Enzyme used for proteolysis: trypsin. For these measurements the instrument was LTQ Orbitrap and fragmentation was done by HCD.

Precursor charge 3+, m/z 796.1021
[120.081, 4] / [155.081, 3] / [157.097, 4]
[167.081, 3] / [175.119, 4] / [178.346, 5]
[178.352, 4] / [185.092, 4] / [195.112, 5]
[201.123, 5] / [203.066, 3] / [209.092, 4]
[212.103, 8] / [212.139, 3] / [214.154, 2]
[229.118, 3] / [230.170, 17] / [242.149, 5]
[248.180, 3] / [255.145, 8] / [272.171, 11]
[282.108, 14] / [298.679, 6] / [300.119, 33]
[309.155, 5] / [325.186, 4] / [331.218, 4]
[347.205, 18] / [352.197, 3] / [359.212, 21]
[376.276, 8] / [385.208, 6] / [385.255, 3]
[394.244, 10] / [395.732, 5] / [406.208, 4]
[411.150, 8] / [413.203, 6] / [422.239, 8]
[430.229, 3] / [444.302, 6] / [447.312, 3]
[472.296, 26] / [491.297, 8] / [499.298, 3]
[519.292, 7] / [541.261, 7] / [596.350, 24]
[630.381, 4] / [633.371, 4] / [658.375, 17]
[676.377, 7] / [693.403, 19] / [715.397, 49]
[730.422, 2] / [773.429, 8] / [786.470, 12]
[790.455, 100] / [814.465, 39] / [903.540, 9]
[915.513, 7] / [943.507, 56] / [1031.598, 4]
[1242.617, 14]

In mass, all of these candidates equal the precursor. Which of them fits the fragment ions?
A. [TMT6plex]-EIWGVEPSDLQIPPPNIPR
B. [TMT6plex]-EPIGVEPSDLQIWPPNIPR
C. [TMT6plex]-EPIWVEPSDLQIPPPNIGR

A; [TMT6plex]-EIWGVEPSDLQIPPPNIPR. Matched b and y ions: 19 for A, 9 for B and 2 for C.

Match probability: 99%
Peaks accounted for: {"790.455": "y7+", "943.507": "b6+", "715.397": "b4+", "814.465": "b5+", "300.119": "internal PSD", "472.296": "b2+", "596.350": "y5+", "359.212": "b1+", "693.403": "y6+", "347.205": "y6++", "658.375": "b3+", "230.170": "intact tag", "1242.617": "b9+", "282.108": "internal PSD-H2O", "786.470": "a5+", "272.171": "y2+", "903.540": "y8+", "773.429": "y7-NH3+", "255.145": "y2-NH3+", "422.239": "internal PPNI", "212.103": "internal PN", "519.292": "internal PPPNI", "541.261": "internal PSDLQ", "676.377": "y6-NH3+", "915.513": "a6+", "444.302": "a2+", "413.203": "internal VEPS", "298.679": "y5++", "395.732": "y7++", "309.155": "internal PPN", "201.123": "internal VE-CO", "242.149": "internal LQ", "195.112": "internal PP", "175.119": "y1+", "185.092": "internal PS", "1031.598": "y9+", "157.097": "internal GV", "406.208": "internal PPPN", "325.186": "internal PNI", "331.218": "a1+", "630.381": "a3+", "499.298": "y4+", "229.118": "internal VE", "385.255": "y3+", "167.081": "internal PS-H2O", "203.066": "internal SD", "214.154": "internal LQ-CO"}